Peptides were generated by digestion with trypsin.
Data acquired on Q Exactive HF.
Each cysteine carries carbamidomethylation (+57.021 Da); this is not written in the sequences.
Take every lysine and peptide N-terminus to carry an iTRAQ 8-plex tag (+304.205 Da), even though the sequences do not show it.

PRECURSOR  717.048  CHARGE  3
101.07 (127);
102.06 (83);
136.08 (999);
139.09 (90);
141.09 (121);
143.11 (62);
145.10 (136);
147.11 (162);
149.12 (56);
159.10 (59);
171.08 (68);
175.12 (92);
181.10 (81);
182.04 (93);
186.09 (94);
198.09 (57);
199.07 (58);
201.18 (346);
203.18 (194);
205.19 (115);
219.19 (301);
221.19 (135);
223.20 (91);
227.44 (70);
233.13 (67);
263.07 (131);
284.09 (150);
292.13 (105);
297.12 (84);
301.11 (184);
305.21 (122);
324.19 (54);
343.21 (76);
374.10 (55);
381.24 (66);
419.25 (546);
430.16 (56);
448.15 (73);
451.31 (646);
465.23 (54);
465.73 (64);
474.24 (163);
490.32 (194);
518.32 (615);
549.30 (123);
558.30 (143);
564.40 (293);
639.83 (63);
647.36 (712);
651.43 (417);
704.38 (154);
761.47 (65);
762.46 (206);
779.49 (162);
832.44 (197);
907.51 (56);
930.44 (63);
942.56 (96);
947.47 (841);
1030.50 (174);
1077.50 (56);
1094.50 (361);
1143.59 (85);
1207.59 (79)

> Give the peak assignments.
y1 +K at 451.31 | y2 +L at 564.40 | y3 +S at 651.43 | y4 +Q at 779.49 | y5 +Y at 942.56 | b1 +N at 419.25 | b2 +V at 518.32 | b3 +E at 647.36 | b4 +G at 704.38 | b5 +Q at 832.44 | b6 +D at 947.47 | b7 +M[Oxidation] at 1094.50 | b8 +L at 1207.59 | y4-H2O at 761.47 | y4-NH3 at 762.46 | y4-H2O++ at 381.24 | b6-NH3 at 930.44 | b7-CH4SO at 1030.50 | b8-CH4SO at 1143.59 | a2 at 490.32 | internal GQ at 186.09 | internal DM[Oxidation] at 263.07 | internal YQ at 292.13 | internal GQD at 301.11 | internal EGQD at 430.16 | internal GQDM[Oxidation] at 448.15 | imm Q at 101.07 | imm E at 102.06 | imm Y at 136.08 | intact tag at 305.21

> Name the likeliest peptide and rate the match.
1. NVEGQDM[Oxidation]LYQSLK (very strong)

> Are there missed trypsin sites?
No missed sites.

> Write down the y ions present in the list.
y1, y2, y3, y4 and y5.